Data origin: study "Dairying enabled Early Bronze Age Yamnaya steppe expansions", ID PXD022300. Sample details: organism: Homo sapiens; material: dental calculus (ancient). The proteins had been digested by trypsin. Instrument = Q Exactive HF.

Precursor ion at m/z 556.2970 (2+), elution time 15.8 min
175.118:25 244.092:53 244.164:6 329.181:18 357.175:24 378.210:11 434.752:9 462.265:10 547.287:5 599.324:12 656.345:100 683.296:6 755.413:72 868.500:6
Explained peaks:
  175.118 y1 +R
  462.265 y4 +TSV
  599.324 y5 +H
  656.345 y6 +G
  755.413 y7 +V
  378.210 y7^2
  868.500 y8 +I
  434.752 y8^2
  244.092 b3 +GGE
  357.175 b4 +I
  329.181 a4
  547.287 p-H2O^2
Ranked matches:
1. GGEIVGHTSVR: 0.99
Theoretical neutral mass: 1110.5782 Da
Precursor error: +1.1 ppm
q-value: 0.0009
Neutral mass: 1110.579 Da
Residues whose order the peaks leave open: G1-E3, T8-V10